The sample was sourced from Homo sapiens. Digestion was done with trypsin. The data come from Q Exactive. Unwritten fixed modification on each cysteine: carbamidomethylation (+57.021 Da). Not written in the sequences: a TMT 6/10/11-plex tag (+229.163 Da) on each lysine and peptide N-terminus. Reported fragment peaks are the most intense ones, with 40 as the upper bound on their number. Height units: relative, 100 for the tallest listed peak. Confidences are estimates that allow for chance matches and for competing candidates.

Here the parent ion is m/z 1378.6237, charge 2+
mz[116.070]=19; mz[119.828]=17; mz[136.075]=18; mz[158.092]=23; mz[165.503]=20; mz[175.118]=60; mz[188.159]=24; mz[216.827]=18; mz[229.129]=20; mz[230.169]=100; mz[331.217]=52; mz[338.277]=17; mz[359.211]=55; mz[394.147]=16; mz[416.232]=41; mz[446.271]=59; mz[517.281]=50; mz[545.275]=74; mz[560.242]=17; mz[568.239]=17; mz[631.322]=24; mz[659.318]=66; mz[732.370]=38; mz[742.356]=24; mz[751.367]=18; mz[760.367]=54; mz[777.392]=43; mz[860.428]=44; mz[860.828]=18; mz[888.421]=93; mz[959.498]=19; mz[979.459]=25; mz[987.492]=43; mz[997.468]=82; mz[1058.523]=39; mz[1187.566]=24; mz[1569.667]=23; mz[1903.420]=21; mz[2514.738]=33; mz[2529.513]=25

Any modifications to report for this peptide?
No modifications to list.

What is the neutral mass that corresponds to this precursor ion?
The neutral mass is 2755.233 Da, from (m/z − 1.00728) × 2.

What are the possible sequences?
EGENTQVAEPEACDQMYESLAR (prob. 99%)

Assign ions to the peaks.
136.08 (immonium Y); 158.09 (y1-NH3); 175.12 (y1); 229.13 (y2-NH3); 230.17 (tag ion); 331.22 (a1); 359.21 (b1); 416.23 (b2); 446.27 (y4); 517.28 (a3); 545.28 (b3); 631.32 (a4); 659.32 (b4); 732.37 (a5); 742.36 (b5-H2O); 760.37 (b5); 860.43 (a6); 888.42 (b6); 959.50 (a7); 979.46 (y8-H2O); 987.49 (b7); 997.47 (y8); 1058.52 (b8); 1187.57 (b9); 1569.67 (y13)

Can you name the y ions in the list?
y1, y4, y8 and y13.

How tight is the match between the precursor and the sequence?
Calc. m/z 1378.6207, error +2.2 ppm.